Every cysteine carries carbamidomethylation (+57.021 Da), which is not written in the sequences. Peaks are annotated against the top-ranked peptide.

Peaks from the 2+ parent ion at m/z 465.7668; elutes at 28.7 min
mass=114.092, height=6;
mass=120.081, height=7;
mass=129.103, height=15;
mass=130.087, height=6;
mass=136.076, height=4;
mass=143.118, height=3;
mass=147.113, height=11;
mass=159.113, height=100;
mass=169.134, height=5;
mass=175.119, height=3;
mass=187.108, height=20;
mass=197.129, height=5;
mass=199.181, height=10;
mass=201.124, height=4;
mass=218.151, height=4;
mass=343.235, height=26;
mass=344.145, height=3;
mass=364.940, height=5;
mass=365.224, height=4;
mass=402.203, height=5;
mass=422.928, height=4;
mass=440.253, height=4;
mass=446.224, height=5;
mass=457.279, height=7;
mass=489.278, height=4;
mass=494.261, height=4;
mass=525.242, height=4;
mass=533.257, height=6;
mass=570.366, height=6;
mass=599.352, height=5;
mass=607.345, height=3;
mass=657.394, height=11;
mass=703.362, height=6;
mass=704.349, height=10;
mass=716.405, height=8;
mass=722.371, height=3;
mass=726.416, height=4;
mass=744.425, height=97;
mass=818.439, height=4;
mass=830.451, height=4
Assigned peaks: 147.113 = y1; 343.235 = y3; 457.279 = y4; 570.366 = y5; 657.394 = y6; 744.425 = y7; 187.108 = b2; 129.103 = y1-H2O; 130.087 = y1-NH3; 440.253 = y4-NH3; 726.416 = y7-H2O; 159.113 = a2; 169.134 = PV-CO internal; 197.129 = PV internal; 201.124 = SL internal
Proposed peptides:
1. SVSSLNPVK - confident, 99%
Modifications: none; Chemical formula: C40H71N11O14; Theoretical neutral mass: 929.5182 Da; Share of listed intensity explained: 72%; Source protein: Protein inturned (INTU, Q9ULD6); Residues: 869-877; Order not fixed by the main ion series: S1-V2, P7-V8

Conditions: Organism(s): Homo sapiens. Protease used: trypsin. Frag. method: HCD.